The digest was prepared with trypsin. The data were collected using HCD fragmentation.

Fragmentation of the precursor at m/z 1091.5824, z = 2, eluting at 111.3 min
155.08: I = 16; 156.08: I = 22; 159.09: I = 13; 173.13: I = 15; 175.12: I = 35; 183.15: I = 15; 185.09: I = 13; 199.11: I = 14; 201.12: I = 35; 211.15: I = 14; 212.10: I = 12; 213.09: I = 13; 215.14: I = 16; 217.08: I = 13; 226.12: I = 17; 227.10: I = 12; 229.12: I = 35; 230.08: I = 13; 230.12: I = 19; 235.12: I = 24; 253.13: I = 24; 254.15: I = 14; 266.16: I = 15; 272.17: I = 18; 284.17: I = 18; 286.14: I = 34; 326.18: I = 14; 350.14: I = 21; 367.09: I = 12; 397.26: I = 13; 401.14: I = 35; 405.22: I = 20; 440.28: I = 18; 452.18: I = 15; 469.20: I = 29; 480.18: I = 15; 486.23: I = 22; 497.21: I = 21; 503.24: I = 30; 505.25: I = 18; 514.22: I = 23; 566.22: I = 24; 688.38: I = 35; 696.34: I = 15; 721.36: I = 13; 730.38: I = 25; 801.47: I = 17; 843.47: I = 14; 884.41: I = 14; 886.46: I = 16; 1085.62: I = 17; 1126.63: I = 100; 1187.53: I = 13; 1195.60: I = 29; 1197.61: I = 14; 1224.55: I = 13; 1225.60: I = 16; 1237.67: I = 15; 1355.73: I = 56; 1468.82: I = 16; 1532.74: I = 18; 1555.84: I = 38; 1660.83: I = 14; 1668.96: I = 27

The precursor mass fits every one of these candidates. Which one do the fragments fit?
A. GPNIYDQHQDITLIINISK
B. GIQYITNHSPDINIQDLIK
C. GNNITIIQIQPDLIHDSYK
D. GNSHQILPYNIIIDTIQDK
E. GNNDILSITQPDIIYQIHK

It's E: GNNDILSITQPDIIYQIHK.

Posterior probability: 99%
Labelled peaks:
* 284.17 = y(2)
* 397.26 = y(3)
* 688.38 = y(5)
* 801.47 = y(6)
* 1126.63 = y(9)
* 1355.73 = y(11)
* 1468.82 = y(12)
* 1555.84 = y(13)
* 1668.96 = y(14)
* 401.14 = b(4)
* 514.22 = b(5)
* 266.16 = y(2)-18
* 1237.67 = y(10)-17
* 497.21 = b(5)-17
* 696.34 = b(7)-18
* 486.23 = a(5)
* 326.18 = int(PDI)
* 405.22 = int(IYQ)
* 730.38 = int(PDIIYQ)